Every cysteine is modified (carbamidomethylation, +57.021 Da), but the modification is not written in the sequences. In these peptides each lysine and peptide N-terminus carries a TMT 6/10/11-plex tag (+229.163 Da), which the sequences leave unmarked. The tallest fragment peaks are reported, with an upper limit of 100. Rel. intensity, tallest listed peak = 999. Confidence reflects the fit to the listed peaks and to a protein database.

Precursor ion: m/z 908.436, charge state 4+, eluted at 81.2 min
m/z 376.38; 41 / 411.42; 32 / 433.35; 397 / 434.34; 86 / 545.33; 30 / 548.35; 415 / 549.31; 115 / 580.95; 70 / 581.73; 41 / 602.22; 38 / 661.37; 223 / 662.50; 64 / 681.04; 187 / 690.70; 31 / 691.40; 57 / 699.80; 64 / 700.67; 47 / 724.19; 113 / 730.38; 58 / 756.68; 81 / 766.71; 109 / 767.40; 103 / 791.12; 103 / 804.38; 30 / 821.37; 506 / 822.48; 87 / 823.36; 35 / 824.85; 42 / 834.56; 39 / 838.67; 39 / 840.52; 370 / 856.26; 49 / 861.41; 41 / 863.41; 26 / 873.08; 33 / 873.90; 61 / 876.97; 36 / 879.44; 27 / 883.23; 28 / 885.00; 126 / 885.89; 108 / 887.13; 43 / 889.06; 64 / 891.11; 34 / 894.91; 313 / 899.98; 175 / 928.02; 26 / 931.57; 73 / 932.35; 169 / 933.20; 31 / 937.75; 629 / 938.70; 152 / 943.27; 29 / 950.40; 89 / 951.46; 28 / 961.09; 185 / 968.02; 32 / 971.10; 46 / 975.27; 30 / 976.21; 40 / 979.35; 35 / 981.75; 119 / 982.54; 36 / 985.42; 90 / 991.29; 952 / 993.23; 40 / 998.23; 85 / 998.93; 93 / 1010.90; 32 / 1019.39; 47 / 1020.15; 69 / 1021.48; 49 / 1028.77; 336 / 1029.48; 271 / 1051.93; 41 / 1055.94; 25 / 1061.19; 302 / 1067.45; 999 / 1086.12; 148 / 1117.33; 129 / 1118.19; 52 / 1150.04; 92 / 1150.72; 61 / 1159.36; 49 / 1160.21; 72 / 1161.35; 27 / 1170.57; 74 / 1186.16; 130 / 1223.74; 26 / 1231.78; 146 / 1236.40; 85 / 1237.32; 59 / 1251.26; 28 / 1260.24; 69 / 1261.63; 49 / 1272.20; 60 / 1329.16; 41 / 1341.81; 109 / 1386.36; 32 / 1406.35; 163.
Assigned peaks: 376.38 -> y1, 433.35 -> y2, 548.35 -> y3, 661.37 -> y4, 821.37 -> y5, 950.40 -> y6, 1170.57 -> y8, 1117.33 -> y16++, 1236.40 -> y18++, 602.22 -> b4, 730.38 -> b5, 861.41 -> b6, 1261.63 -> b10, 756.68 -> b12++, 885.00 -> b14++, 681.04 -> b16+++, 1150.04 -> b18++, 766.71 -> b18+++, 840.52 -> b20+++, 894.91 -> b21+++, 937.75 -> b22+++, 1028.77 -> b24+++, 1086.12 -> b26+++, 932.35 -> y13++ or y6-H2O, 434.34 -> y2 13C, 549.31 -> y3 13C, 662.50 -> y4 13C, 822.48 -> y5 13C, 951.46 -> y6 13C
Top candidate: SATIQMNNATHLQERDEEYGYECLDGK
Reliability: secure, 99%
PTMs: only the fixed ones | Molecular formula: C147[13C]8H242N40[15N]2O54S2 | Monoisotopic mass: 3629.7132 Da | Explained intensity: 43% | Protein: Gamma-aminobutyric acid receptor subunit gamma-2 (Gabrg2, P22723) | Residues: 393-419 | Taxon: Mus musculus

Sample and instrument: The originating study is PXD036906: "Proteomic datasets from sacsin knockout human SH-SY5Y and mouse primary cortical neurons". The sample originates from Mus musculus. Protein cleavage by trypsin. Ions fragmented via CID. MS2 resolution: low (0.5 m/z tolerance).